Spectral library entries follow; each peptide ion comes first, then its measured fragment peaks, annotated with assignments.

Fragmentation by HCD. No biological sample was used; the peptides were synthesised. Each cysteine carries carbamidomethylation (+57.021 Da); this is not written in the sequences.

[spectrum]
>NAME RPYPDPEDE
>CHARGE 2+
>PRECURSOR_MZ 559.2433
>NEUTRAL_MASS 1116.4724
n	m/z	RA %	assignment
1	130.050	4	y1-H2O
2	148.061	35	y1
3	185.056	3
4	199.108	2	int(PE-CO)
5	217.082	2
6	227.066	2
7	227.103	10	int(PE)
8	228.050	3
9	245.077	18	y2-H2O
10	254.161	49	b2
11	263.087	94	y2
12	324.119	2	int(DPE-H2O)
13	342.129	21	int(DPE)
14	363.682	9	b6++
15	374.120	2	y3-H2O
16	392.129	2	y3
17	414.206	5
18	417.224	29	b3
19	428.204	9	b7++
20	471.172	10	y4-H2O
21	476.710	2	b8-H2O++
22	485.717	36	b8++
23	489.183	41	y4
24	514.277	3	b4
25	536.241	3
26	541.230	2
27	550.237	17	precursor-H2O++
28	554.209	6	int(PDPED)
29	602.246	2
30	604.210	2	y5
31	629.304	95	b5
32	683.252	2	y6-H2O
33	701.263	13	y6
34	717.273	9
35	726.357	8	b6
36	827.405	4	a7
37	846.315	3	y7-H2O
38	855.400	100	b7
39	864.326	19	y7
40	970.427	43	b8
Match probability: 99%

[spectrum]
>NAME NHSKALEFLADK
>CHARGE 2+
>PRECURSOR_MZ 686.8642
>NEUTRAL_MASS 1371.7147
n	m/z	RA %	assignment
1	110.071	10	imm. H
2	120.081	6	imm. F
3	129.102	21	y1-H2O
4	130.086	9	y1-NH3
5	147.113	24	y1
6	224.114	11	a2
7	235.083	48	b2-NH3
8	244.130	6	y2-H2O
9	252.109	100	b2
10	262.140	39	y2
11	314.134	12
12	321.130	8	b3-H2O
13	322.114	10	b3-NH3
14	333.177	37	y3
15	339.140	18	b3
16	399.224	6
17	427.218	19
18	446.260	13	y4
19	506.781	6
20	521.249	6	b5-NH3
21	593.328	17	y5
22	620.838	9	y11-H2O++
23	629.843	21	y11++
24	634.836	8
25	635.337	8
26	660.835	17
27	669.347	26
28	677.859	18	precursor-H2O++
29	678.353	65	precursor-NH3++
30	722.373	11	y6
31	780.404	8	b7
32	789.454	7
33	835.454	14	y7
34	906.493	28	y8
35	927.474	8	b8
36	975.512	6
37	1034.588	25	y9
38	1040.555	7	b9
39	1111.594	6	b10
40	1121.620	49	y10
Match probability: 99%

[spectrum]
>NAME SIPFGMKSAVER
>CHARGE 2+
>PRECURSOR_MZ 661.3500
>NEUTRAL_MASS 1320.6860
n	m/z	RA %	assignment
1	120.081	1	imm. F
2	129.102	4
3	136.076	1
4	147.113	1
5	171.077	2
6	173.128	16	a2
7	175.119	4	y1
8	201.123	3	b2
9	217.133	9	int(PF-CO)
10	245.128	4	int(PF)
11	302.150	5	int(PFG)
12	357.192	1
13	405.190	2
14	433.188	2	int(PFGM)
15	439.231	5	y8++
16	474.269	1	y4
17	512.766	11	y9++
18	517.760	2
19	552.290	2	y10-H2O++
20	552.782	2	y10-NH3++
21	561.292	100
22	632.828	1
23	651.397	1
24	652.402	1
25	689.394	7	y6
26	820.432	3	y7
27	877.456	16	y8
28	909.537	2
29	947.466	1
30	1024.523	8	y9
31	1121.577	18	y10
Match probability: 95%